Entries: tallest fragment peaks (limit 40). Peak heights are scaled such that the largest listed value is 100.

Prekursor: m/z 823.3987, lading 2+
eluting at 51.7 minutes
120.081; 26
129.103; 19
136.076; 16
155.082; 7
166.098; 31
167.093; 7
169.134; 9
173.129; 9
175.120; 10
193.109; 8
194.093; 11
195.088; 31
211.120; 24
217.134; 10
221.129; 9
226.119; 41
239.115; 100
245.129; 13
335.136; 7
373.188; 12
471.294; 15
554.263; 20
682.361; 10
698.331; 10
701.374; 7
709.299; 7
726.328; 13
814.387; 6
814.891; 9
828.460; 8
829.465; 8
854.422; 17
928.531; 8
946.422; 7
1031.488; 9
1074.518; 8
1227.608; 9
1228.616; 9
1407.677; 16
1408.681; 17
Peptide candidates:
  HTPFFNGYKPQFY | favoured
Ion assignments: 120.081 = imm F | 136.076 = imm Y | 211.120 = a2 | 217.134 = int(PF-CO) | 226.119 = int(PQ) | 239.115 = b2 | 245.129 = int(PF) | 335.136 = int(NGY) | 373.188 = int(PQF) | 554.263 = y4 | 682.361 = y5 | 726.328 = b6-H2O | 814.387 = precursor-H2O++ | 814.891 = precursor-NH3++ | 946.422 = b8-H2O | 1074.518 = b9-H2O | 1407.677 = y11 | 1408.681 = y11 13C

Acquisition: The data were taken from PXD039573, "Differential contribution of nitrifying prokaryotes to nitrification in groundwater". The sample: material: groundwater filter biomass (0.2 µm); setting: karstic carbonate rock aquifer groundwater; extract: phenol-chloroform protein extract, in-gel tryptic digest. Protein cleavage by trypsin. Fragmentation was carried out by HCD, with Q Exactive HF as the instrument.